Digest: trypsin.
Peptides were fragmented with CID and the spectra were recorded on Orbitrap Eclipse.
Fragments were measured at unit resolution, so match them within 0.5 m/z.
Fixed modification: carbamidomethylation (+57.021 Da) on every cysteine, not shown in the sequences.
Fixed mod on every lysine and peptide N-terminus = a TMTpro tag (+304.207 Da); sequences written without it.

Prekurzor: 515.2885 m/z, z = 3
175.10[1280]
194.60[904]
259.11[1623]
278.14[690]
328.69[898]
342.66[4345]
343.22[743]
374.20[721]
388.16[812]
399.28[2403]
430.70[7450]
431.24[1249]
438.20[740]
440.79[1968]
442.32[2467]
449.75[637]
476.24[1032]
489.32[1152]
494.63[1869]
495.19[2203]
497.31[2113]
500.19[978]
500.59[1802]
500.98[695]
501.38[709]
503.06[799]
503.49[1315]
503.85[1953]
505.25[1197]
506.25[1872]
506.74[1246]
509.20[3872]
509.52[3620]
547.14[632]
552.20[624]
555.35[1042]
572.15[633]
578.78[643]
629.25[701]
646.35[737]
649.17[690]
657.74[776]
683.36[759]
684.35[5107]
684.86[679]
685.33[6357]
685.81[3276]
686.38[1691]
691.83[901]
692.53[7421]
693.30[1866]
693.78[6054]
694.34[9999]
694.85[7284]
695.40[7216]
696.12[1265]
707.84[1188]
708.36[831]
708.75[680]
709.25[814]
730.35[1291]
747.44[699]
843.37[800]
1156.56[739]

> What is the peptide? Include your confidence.
HLELTEEGRR, probability 99%

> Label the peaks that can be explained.
175.10: y1 | 194.60: y3++ | 259.11: y4++ | 278.14: b2++ | 342.66: b3++ | 374.20: y6++ | 388.16: y3 | 399.28: b4++ | 430.70: y7++ | 440.79: b5-H2O++ | 442.32: b1 | 449.75: b5++ | 495.19: y8++ | 500.19: y4-NH3 | 505.25: b6-H2O++ | 509.20: precursor-H2O+++ | 555.35: b2 | 578.78: b7++ | 629.25: y5-NH3 | 646.35: y5 | 684.35: b3 | 685.33: b9++ | 730.35: y6-NH3 | 747.44: y6 | 1156.56: b7

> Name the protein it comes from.
Iron-dependent repressor IdeR/DtxR (KY5_3571, A0A291QA65), residues 61 to 70; number of other genes with the same peptide: 1.